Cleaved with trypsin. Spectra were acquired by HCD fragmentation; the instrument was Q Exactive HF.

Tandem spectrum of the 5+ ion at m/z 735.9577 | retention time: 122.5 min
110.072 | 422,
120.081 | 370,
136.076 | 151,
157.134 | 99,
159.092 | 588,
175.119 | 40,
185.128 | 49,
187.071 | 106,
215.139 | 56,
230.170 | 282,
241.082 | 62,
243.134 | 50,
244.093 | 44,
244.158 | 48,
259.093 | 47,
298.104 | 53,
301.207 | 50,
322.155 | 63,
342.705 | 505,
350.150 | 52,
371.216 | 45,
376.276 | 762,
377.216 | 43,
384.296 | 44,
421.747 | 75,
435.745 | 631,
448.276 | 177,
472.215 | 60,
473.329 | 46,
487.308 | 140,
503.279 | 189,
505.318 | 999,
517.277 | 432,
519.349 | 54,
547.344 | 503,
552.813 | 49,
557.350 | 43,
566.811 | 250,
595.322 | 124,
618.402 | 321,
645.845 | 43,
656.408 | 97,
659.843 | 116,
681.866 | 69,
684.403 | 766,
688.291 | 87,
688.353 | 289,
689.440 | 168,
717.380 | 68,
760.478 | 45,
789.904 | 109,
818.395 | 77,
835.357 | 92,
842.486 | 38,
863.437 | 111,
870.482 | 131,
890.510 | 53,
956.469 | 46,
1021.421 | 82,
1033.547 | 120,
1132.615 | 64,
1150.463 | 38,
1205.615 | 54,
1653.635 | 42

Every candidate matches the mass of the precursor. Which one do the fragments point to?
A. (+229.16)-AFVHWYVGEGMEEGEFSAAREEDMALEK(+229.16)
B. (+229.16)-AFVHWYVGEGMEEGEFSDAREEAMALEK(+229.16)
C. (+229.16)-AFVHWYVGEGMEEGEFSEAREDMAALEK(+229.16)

Choice C, (+229.16)-AFVHWYVGEGMEEGEFSEAREDMAALEK(+229.16). Matched b and y ions by option: 22 for A, 22 for B and 24 for C.

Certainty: very strong, 99%
Annotation:
376.276	y1
505.318	y2
618.402	y3
689.440	y4
760.478	y5
681.866	y10^2+
789.904	y12^2+
863.437	y13^2+
956.469	y15^2+
301.207	b1
448.276	b2
547.344	b3
684.403	b4
342.705	b4^2+
870.482	b5
435.745	b5^2+
1033.547	b6
517.277	b6^2+
1132.615	b7
566.811	b7^2+
595.322	b8^2+
659.843	b9^2+
688.353	b10^2+
818.395	b12^2+
487.308	y2-H2O
244.158	y2-H2O^2+
519.349	a3
656.408	a4
842.486	a5
157.134	internal AL-CO
185.128	internal AL
187.071	internal GE
215.139	internal LE-CO
241.082	internal EE-H2O
243.134	internal LE
244.093	internal GEG
259.093	internal EE
322.155	internal WY-CO
350.150	internal WY
472.215	internal ARED
110.072	immonium H
120.081	immonium F
136.076	immonium Y
159.092	immonium W
230.170	tag ion